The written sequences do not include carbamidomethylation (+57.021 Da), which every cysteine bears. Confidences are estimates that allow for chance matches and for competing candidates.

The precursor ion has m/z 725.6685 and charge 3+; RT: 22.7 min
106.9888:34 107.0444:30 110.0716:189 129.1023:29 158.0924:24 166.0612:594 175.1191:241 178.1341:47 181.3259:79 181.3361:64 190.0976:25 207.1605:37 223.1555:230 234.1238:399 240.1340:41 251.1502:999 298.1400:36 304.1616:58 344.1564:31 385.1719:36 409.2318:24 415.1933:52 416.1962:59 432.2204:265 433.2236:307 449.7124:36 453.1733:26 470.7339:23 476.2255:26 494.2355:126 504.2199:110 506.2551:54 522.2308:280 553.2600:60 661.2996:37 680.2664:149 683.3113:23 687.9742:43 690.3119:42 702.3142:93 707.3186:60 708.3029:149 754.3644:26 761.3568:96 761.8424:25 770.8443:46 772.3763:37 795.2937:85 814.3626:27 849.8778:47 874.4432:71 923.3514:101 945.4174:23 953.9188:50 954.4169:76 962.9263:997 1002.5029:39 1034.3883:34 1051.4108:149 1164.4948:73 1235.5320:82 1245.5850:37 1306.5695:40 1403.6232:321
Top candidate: IHPEASHPAAIQQDSCEER
Probability: 99%
Runners-up: none
Mods: only the fixed ones | Elemental formula: C89H139N29O33S | Calculated monoisotopic mass: 2173.9811 Da | Bonds covered: 15 of 18 | Source protein: Protein Niban 1 (Niban1, Q3UW53) | Organism: Mus musculus
Peaks accounted for: y1 +R 175.1191; y2 +E 304.1616; y5 +SCE 680.2664; y6 +D 795.2937; y7 +Q 923.3514; y8 +Q 1051.4108; y9 +I 1164.4948; y10 +A 1235.5320; y11 +A 1306.5695; y12 +P 1403.6232; y12++ 702.3142; y13++ +H 770.8443; y14++ +S 814.3626; y15++ +A 849.8778; y17++ +PE 962.9263; y18+++ +H 687.9742; b2 +IH 251.1502; b7 772.3763; b9++ +PA 470.7339; b10++ +A 506.2551; y1-NH3 158.0924; y3-H2O 415.1933; y7-H2O++ 453.1733; y8-NH3 1034.3883; y13-H2O++ 761.8424; y17-H2O++ 953.9188; y17-NH3++ 954.4169; b7-H2O 754.3644; a2 223.1555; internal PAA 240.1340; internal PEA 298.1400; internal PEAS 385.1719; internal PEASH 522.2308; imm H 110.0716

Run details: The sample comes from Mus musculus. Sample conditions: strain: T. gondii ME49 expressing GFP and luciferase; material: bone marrow-derived dendritic cells; treatment: Toxoplasma gondii infection; time: 2 h post-infection. Protease for the digest: trypsin. Peptides were fragmented with HCD and the spectra were recorded on Q Exactive HF.